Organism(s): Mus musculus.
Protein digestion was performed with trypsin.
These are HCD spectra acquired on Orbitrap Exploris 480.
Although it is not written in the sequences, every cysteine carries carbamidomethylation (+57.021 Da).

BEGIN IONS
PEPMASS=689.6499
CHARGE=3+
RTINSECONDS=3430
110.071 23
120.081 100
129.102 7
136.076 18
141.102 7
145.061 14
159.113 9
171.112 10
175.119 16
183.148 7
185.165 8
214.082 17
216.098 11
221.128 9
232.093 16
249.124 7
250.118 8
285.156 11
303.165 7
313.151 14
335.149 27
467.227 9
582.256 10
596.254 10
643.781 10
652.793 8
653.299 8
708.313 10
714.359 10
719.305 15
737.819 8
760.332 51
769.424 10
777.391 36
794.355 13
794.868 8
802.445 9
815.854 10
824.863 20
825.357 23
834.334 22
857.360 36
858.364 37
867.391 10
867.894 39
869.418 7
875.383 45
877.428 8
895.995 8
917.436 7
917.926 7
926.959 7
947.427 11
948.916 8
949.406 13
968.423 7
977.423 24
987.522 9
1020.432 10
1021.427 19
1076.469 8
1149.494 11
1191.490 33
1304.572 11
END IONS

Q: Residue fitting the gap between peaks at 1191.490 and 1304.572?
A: Gap 113.082: leucine or isoleucine (L/I), residue mass 113.084.

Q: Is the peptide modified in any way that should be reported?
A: None to report.

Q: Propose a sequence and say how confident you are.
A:
* LGFTESQIDEIDHDYER 99%

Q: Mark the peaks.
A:
y1 175.12
y3 467.23
y4 582.26
y5 719.31
y6 834.33
y7 947.43
y8 1076.47
y9 1191.49
y9++ 596.25
y10 1304.57
y10++ 652.79
y12++ 760.33
y13++ 824.86
y14++ 875.38
y15++ 948.92
y16++ 977.42
b2 171.11
y10-H2O++ 643.78
y11-NH3++ 708.31
y13-H2O++ 815.85
y16-H2O++ 968.42
int SQ 216.10
int FT-CO 221.13
int FT 249.12
immonium H 110.07
immonium F 120.08
immonium Y 136.08
y10++ isotope 653.30
y13++ isotope 825.36

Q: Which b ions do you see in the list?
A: b2.

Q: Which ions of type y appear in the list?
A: y1, y3, y4, y5, y6, y7, y8, y9, y10, y12, y13, y14, y15 and y16.

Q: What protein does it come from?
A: Receptor-interacting serine/threonine-protein kinase 1 (Ripk1, Q60855), residues 590 to 606.

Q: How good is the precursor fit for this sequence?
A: Since the calculated m/z is 689.6482, the error works out to +2.4 ppm.